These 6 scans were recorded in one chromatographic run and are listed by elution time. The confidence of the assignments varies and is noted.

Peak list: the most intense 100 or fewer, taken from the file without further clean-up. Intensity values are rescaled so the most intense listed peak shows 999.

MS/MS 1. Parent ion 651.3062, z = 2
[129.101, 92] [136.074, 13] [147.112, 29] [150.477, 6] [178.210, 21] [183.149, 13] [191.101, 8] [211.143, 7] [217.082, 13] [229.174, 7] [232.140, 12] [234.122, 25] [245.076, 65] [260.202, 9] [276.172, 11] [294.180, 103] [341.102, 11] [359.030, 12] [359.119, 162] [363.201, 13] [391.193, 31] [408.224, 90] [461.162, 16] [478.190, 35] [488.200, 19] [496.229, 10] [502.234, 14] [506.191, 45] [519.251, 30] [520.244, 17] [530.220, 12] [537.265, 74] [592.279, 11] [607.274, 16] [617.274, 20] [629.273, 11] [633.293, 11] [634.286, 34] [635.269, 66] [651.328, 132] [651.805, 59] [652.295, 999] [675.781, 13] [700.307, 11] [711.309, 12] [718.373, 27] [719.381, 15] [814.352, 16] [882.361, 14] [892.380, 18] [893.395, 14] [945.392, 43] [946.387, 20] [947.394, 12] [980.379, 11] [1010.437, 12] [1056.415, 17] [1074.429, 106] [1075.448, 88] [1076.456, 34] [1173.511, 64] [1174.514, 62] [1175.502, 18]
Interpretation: KVEMNATVDTTA with a sodium ion in place of a proton (+21.982 Da); the site is not settled
Chance of being right: 90%
Fragment matches:
191.101  y2+
211.143  b2-NH3+
629.273  y6+
700.307  y7+
814.352  y8+
945.392  y9+
946.387  y9+ M+1
947.394  y9+ M+2
1010.437  b9+
1056.415  y10-H2O+
1074.429  y10+
1173.511  y11+
1174.514  y11+ M+1

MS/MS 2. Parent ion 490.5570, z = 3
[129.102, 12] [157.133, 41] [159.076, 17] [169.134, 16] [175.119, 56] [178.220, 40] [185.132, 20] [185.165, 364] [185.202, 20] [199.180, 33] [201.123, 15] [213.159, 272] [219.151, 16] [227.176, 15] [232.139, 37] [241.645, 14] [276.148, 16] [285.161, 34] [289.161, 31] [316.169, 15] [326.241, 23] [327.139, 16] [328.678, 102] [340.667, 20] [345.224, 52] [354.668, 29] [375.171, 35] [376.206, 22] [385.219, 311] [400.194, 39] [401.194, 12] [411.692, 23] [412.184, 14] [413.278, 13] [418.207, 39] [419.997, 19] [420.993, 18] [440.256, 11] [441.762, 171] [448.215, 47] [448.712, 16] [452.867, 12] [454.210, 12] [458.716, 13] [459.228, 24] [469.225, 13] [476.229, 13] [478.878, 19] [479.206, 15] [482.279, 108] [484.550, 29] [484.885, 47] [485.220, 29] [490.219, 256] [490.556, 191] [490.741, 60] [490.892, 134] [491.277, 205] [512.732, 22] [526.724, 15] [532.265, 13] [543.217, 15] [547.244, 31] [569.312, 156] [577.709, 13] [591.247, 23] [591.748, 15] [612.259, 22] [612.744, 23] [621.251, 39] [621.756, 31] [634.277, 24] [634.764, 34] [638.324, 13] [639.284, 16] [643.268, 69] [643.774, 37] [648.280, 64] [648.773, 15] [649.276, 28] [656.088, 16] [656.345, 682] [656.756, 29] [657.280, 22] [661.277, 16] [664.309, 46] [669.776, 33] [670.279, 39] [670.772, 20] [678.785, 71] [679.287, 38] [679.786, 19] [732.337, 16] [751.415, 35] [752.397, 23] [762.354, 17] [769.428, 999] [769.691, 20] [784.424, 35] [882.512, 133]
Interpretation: LASIGVENTEENR and a calcium ion in place of two protons (+37.947 Da), position not fixed by the fragments
Chance of being right: 40%
Fragment matches:
157.133  a2+
175.119  y1+
289.161  y2+
400.194  y3-H2O+
401.194  y3-H2O+ M+1
418.207  y3+
484.550  precursor-H2O+++
484.885  precursor-NH3+++
485.220  precursor-NH3+++ M+1
490.556  precursor+++
490.892  precursor+++ M+1
543.217  y9++
547.244  y4+
591.247  y10-NH3++
591.748  y10-NH3++ M+1
643.268  y11++
643.774  y11++ M+1
669.776  y12-H2O++
670.279  y12-NH3++
678.785  y12++
679.287  y12++ M+1
679.786  y12++ M+2

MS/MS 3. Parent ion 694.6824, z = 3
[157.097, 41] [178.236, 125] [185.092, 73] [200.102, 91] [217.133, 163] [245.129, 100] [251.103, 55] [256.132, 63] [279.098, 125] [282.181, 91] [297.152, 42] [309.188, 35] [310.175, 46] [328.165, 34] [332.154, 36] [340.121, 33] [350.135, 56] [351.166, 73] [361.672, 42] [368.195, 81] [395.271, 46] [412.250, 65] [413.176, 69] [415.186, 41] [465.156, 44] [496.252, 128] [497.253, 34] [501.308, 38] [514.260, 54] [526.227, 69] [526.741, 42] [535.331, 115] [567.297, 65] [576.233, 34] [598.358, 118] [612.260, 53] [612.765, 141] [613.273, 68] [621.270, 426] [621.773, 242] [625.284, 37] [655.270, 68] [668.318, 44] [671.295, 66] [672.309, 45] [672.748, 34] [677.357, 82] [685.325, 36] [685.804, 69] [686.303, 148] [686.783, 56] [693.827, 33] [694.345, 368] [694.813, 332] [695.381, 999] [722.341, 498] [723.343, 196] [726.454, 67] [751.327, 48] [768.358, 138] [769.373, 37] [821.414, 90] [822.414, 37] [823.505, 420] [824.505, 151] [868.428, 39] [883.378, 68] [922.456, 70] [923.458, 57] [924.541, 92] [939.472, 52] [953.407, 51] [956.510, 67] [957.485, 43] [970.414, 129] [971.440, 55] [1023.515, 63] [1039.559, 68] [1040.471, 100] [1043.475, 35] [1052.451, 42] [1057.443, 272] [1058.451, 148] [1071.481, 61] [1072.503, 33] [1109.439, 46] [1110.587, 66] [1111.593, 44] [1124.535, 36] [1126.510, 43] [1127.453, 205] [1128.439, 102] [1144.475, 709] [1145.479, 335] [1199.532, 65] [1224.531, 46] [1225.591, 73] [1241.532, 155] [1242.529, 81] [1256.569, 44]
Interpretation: GPTVTETVTATTTVPEGEYK picked at isotope +1
Chance of being right: 90%
Residues whose order the peaks leave open: G1-T3, V4-A10, E16-E18, Y19-K20
Fragment matches:
256.132  b3+
310.175  y2+
361.672  y6++
625.284  y5+
668.318  b7-H2O+
694.345  precursor+++
722.341  y6+
723.343  y6+ M+1
821.414  y7+
822.414  y7+ M+1
868.428  b9-H2O+
922.456  y8+
923.458  y8+ M+1
939.472  b10-H2O+
957.485  b10+
1023.515  y9+
1124.535  y10+

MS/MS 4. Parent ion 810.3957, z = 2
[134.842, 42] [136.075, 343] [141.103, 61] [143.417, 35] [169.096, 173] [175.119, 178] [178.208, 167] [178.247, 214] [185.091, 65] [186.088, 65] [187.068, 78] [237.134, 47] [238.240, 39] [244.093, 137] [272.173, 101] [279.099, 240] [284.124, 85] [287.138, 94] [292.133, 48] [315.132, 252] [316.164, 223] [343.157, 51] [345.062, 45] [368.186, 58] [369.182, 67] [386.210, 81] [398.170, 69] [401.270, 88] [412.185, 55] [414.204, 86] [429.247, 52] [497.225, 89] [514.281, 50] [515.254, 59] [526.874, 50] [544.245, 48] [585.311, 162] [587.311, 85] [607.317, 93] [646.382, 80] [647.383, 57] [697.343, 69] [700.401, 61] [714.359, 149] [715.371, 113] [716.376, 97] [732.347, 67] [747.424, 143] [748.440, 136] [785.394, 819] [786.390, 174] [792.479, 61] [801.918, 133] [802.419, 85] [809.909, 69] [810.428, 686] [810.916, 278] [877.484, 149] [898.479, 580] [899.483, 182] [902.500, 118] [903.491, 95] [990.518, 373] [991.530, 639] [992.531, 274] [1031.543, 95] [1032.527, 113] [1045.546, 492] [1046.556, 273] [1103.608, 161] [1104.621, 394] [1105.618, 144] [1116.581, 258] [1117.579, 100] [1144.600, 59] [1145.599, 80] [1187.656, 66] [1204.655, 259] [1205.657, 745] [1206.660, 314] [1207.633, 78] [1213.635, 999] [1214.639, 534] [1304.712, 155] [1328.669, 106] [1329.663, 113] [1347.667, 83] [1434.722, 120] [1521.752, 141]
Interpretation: no peptide assigned

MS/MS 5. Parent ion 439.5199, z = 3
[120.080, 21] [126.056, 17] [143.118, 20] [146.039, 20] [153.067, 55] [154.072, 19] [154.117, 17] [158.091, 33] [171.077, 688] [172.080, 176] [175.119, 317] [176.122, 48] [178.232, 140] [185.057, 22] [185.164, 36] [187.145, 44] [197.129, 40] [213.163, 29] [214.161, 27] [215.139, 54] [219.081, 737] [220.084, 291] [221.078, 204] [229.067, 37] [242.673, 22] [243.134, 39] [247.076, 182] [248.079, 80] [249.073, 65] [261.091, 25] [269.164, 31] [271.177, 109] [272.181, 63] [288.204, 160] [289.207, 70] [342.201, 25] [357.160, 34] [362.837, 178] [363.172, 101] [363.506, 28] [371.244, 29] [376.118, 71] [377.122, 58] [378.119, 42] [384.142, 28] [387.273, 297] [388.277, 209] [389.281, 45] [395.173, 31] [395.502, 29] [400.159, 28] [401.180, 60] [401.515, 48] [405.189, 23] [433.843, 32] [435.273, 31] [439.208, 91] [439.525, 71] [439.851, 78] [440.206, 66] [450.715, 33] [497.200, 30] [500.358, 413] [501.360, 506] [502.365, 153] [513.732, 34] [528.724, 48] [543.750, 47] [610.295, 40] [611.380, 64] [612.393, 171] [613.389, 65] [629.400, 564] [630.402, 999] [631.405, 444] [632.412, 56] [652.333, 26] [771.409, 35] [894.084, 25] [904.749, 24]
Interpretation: DDGEVAEQFIR + a calcium ion in place of two protons (+37.947 Da) (site open)
Chance of being right: 40%
Fragment matches:
120.080  imm(F)
158.091  y1-NH3+
175.119  y1+
176.122  y1+ M+1
271.177  y2-NH3+
288.204  y2+
289.207  y2+ M+1
362.837  y9+++
363.172  y9+++ M+1
363.506  y9+++ M+2
401.180  y6++
433.843  precursor-NH3+++
435.273  y3+
450.715  y7++
543.750  y9++

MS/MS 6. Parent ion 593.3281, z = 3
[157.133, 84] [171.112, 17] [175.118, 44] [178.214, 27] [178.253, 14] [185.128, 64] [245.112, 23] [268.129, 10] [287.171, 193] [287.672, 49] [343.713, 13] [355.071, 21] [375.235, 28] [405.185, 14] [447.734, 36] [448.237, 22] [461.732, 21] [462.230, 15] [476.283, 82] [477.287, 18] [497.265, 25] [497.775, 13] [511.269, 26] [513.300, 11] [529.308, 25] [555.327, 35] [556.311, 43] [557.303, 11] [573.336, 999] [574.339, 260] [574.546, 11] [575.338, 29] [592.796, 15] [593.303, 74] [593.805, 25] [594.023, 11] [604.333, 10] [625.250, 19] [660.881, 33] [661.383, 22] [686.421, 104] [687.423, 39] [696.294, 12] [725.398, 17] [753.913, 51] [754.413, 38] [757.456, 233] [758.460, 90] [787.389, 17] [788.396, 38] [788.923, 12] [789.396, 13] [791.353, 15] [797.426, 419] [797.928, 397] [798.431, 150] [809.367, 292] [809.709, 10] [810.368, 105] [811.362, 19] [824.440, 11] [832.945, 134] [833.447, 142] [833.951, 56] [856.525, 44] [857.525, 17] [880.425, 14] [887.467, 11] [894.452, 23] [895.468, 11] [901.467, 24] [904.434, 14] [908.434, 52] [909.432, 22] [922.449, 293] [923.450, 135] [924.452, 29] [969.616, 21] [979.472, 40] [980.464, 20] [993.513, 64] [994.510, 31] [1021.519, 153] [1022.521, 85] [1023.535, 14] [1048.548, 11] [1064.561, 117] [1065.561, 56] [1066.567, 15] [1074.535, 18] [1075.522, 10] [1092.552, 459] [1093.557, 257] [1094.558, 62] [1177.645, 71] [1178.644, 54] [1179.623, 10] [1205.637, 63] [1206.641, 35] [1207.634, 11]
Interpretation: LASGELTDIVAIPTSIR, carrying a sodium ion in place of a proton (+21.982 Da) at an undetermined site
Chance of being right: 90%
Fragment matches:
157.133  a2+
171.112  int(VA)
175.118  y1+
185.128  b2+
287.171  y5++
287.672  y5++ M+1
343.713  y6++
375.235  y3+
476.283  y4+
477.287  y4+ M+1
555.327  y5-H2O+
556.311  y5-NH3+
573.336  y5+
574.339  y5+ M+1
575.338  y5+ M+2
604.333  y11++
660.881  y12++
661.383  y12++ M+1
686.421  y6+
687.423  y6+ M+1
725.398  y13++
753.913  y14++
754.413  y14++ M+1
757.456  y7+
758.460  y7+ M+1
791.353  b8-H2O+
797.426  y15++
797.928  y15++ M+1
798.431  y15++ M+2
809.367  b8+
810.368  b8+ M+1
824.440  y16-NH3++
832.945  y16++
833.447  y16++ M+1
833.951  y16++ M+2
856.525  y8+
857.525  y8+ M+1
894.452  a9+
904.434  b9-H2O+
922.449  b9+
923.450  b9+ M+1
924.452  b9+ M+2
969.616  y9+
1021.519  b10+
1022.521  b10+ M+1
1064.561  a11+
1065.561  a11+ M+1
1066.567  a11+ M+2
1074.535  b11-H2O+
1092.552  b11+
1093.557  b11+ M+1
1094.558  b11+ M+2
1177.645  a12+
1178.644  a12+ M+1
1205.637  b12+
1206.641  b12+ M+1
1207.634  b12+ M+2

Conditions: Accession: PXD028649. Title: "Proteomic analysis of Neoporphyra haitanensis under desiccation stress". Source species: Pyropia haitanensis. The study asks how the intertidal red alga Neoporphyra haitanensis responds at the protein level to desiccation and rehydration cycling. Thalli were air-dried to set relative water contents and then rehydrated. These runs compare fully hydrated thalli with thalli dried to 5% relative water content, using label-free proteomics. The sample: material: thalli; treatment: desiccation to 5% relative water content. Protease: trypsin. Instrument: Orbitrap Fusion Lumos; fragmentation: HCD.